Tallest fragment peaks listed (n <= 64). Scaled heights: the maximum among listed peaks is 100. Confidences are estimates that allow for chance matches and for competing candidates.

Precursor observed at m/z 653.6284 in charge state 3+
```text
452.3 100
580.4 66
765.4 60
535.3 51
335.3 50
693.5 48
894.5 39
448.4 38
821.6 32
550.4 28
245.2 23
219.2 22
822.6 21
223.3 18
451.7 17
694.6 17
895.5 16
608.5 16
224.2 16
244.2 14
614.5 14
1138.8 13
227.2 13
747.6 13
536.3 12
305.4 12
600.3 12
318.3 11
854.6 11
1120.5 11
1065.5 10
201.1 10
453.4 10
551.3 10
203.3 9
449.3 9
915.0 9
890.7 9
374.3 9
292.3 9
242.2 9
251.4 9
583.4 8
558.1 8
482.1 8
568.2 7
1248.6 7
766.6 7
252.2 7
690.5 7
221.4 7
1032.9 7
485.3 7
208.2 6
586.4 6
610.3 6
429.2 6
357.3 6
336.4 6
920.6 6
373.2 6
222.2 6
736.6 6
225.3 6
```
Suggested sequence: [iTRAQ8plex]-M[Oxidation]QLQDEEDDSLC[Carbamidomethyl]R 0.99
Chemical formula: C70[13C]7H127N22[15N]O32S2
Calculated monoisotopic mass: 1957.8664 Da
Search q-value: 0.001
Measured neutral mass: 1957.863 Da
Residues whose order the peaks leave open: D5-E6, C12-R13
Explained peaks: 335.3 y2; 448.4 y3; 535.3 y4; 765.4 y6; 894.5 y7; 690.5 y11²⁺; 452.3 b1; 580.4 b2; 693.5 b3; 821.6 b4; 1065.5 b6; 318.3 y2-NH3; 374.3 y6-H2O²⁺; 1120.5 y9-H2O; 1248.6 y10-H2O; 747.6 b10-H2O²⁺; 449.3 y3 M+1; 453.4 b1 M+1; 536.3 y4 M+1; 694.6 b3 M+1; 766.6 y6 M+1; 822.6 b4 M+1; 895.5 y7 M+1

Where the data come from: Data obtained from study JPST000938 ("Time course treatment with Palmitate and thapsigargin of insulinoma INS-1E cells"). Organism(s): Rattus rattus. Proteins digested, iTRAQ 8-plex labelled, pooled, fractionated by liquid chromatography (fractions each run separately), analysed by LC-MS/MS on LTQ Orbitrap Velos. Sample conditions: material: INS-1E insulinoma cells; strain: INS-1E. Enzyme: trypsin. Measured on LTQ Orbitrap Velos (CID). The fragment scans are low resolution (about ±0.5 m/z).